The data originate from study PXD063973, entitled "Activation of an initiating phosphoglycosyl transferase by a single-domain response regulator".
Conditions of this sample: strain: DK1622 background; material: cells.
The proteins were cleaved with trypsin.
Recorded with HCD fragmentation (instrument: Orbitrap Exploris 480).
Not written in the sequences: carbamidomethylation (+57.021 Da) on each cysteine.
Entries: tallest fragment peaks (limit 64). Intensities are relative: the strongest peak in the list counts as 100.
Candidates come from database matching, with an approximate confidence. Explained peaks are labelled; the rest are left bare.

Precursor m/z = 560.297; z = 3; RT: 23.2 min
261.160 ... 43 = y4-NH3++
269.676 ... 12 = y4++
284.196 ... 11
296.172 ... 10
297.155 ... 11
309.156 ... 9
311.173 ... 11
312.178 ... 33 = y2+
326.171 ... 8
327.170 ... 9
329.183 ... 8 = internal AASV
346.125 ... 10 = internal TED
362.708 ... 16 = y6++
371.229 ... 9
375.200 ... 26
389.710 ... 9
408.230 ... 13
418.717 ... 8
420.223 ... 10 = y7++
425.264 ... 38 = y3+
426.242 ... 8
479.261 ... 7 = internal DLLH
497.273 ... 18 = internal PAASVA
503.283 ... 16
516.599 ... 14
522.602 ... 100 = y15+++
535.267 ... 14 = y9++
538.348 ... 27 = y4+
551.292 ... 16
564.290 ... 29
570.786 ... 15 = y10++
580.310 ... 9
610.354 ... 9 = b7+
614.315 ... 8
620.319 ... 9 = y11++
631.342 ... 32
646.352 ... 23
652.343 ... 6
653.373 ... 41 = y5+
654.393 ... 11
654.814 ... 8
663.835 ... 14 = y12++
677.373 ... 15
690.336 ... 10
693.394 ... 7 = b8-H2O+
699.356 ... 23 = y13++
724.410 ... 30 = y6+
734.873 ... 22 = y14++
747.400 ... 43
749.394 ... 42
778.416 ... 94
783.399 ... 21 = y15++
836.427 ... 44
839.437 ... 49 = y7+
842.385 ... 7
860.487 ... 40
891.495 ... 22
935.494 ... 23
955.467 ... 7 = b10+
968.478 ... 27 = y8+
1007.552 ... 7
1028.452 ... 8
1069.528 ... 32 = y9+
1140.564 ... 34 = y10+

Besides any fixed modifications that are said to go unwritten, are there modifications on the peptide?
The answer is no.

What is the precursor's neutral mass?
Using (m/z − 1.00728) × 3, the mass is 1677.869 Da.

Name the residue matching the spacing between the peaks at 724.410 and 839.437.
Measured gap 115.027 versus residue mass 115.027: a match to aspartate (D).

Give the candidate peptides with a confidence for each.
1. IPAASVATEDADLLHR (prob. 0.99)